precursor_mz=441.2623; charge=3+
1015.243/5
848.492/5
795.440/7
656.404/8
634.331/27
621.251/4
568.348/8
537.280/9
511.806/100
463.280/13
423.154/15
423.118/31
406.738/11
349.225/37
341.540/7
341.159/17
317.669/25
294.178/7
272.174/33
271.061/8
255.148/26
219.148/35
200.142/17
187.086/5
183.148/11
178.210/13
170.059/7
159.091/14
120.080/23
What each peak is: 349.225 is y6++, 406.738 is y7++ +D, 463.280 is y8++ +L, 511.806 is y9++ +P, 341.540 is y9+++, 568.348 is y10++ +L, 795.440 is y7-NH3, 272.174 is a2, 159.091 is imm. W
Rank 1: WLPLDVGRPLR [confident, 99%]
Modified residues: none | Precursor error: -1.2 ppm | Share of listed intensity explained: 44% | Cleavages seen: 5 of 10 | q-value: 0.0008 | Measured neutral mass: 1320.765 Da | Stretches of unproven order: V6-R11

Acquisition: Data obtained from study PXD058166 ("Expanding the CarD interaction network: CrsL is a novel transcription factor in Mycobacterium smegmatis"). Derived from Mycolicibacterium smegmatis. Experimental condition: material: cells; genotype: wild type (untagged); time: stationary phase (24 h); medium: Middlebrook 7H9 with 0.2% glycerol and 0.05% Tween 80; extract: anti-FLAG immunoprecipitation eluate. Digestion: trypsin. The fragmentation method was HCD, and the measurements were made on Orbitrap Fusion Lumos.